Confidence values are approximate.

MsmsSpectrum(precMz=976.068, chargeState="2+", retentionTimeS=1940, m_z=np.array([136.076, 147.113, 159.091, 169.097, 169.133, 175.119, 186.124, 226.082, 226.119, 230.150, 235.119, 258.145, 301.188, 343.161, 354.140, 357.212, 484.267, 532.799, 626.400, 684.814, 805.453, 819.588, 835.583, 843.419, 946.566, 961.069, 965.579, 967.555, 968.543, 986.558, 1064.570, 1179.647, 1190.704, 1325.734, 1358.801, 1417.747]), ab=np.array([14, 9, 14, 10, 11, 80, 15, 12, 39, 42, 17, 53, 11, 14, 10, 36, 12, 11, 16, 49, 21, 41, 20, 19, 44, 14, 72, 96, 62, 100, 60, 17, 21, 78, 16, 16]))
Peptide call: (cam)-SIVIRPLEPQPAPHLAR, 35%
Observed mass: 1950.121 Da
Peaks accounted for: 169.097 -> internal PA | 175.119 -> y1 | 226.119 -> internal PQ | 230.150 -> a2 | 235.119 -> internal PH | 258.145 -> b2 | 357.212 -> b3 | 626.400 -> b5 | 965.579 -> b8 | 967.555 -> p-NH3 2+ | 986.558 -> y9 | 1190.704 -> b10 | 1325.734 -> y12 | 1358.801 -> b12

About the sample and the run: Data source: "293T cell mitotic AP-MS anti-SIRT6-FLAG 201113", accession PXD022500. organism=Homo sapiens. Sample conditions: strain: HEK293T; material: cells; treatment: paclitaxel (mitotic arrest); time: mitosis; medium: DMEM with 10% fetal bovine serum; extract: anti-FLAG immunoprecipitation, in-gel digest. Peptides were produced with trypsin as the protease. The instrument in this experiment was Q Exactive HF; ions were fragmented by HCD.